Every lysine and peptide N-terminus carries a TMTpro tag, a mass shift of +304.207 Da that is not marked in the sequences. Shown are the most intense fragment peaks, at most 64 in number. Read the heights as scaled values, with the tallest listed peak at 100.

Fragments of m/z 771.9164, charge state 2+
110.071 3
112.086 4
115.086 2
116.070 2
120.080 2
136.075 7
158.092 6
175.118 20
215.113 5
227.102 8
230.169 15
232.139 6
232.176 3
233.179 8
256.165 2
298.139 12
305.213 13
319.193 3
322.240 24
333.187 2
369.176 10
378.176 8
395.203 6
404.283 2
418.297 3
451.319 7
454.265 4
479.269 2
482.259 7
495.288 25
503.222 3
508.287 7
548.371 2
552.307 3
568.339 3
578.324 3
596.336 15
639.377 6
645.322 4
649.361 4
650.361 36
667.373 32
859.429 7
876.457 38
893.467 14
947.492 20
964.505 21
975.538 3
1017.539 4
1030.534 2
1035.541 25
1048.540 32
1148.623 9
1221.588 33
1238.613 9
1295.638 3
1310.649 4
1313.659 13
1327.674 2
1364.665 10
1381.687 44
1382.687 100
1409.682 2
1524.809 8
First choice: W[+3.9949]TAPEAALYGR
How sure: 90%
Alternative assignments: n/a
Chemical formula: C64[13C]7H108N16[15N]2O20 | Calculated mass: 1541.8163 Da | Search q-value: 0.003 | Measured neutral mass: 1541.818 Da | Order not shown by the fragments: P4-E5
What each peak is:
110.071 3 unknown
112.086 4 R-NH3 immonium
115.086 2 unknown
116.070 2 unknown
120.080 2 unknown
136.075 7 Y immonium
158.092 6 y1-NH3
175.118 20 y1
215.113 5 y2-NH3
227.102 8 internal-PE
230.169 15 unknown
232.139 6 y2
232.176 3 unknown
233.179 8 unknown
256.165 2 internal-AAL
298.139 12 internal-APE
305.213 13 tag ion
319.193 3 unknown
322.240 24 unknown
333.187 2 unknown
369.176 10 internal-APEA
378.176 8 y3-NH3
395.203 6 y3
404.283 2 unknown
418.297 3 unknown
451.319 7 unknown
454.265 4 unknown
479.269 2 unknown
482.259 7 internal-PEAAL
495.288 25 b1
503.222 3 unknown
508.287 7 y4
548.371 2 unknown
552.307 3 unknown
568.339 3 a2
578.324 3 b2-H2O
596.336 15 b2
639.377 6 a3
645.322 4 internal-PEAALY
649.361 4 b3-H2O
650.361 36 y6
667.373 32 b3
859.429 7 y8-NH3
876.457 38 y8
893.467 14 b5
947.492 20 y9
964.505 21 b6
975.538 3 unknown
1017.539 4 b7-H2O
1030.534 2 y10-H2O
1035.541 25 b7
1048.540 32 y10
1148.623 9 b8
1221.588 33 unknown
1238.613 9 unknown
1295.638 3 unknown
1310.649 4 unknown
1313.659 13 unknown
1327.674 2 unknown
1364.665 10 unknown
1381.687 44 unknown
1382.687 100 unknown
1409.682 2 unknown
1524.809 8 unknown

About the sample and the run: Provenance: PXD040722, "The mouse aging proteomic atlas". Sampled organism(s): Mus musculus. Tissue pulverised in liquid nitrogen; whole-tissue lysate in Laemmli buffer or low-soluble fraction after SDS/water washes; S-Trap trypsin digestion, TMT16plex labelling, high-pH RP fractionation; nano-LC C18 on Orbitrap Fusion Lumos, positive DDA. Sample conditions: strain: C57BL/6J; genotype: wild type; mixed in run: ages 6, 15, 24 and 30 months. Proteins were subjected to digestion with trypsin. Instrument | Orbitrap Fusion Lumos.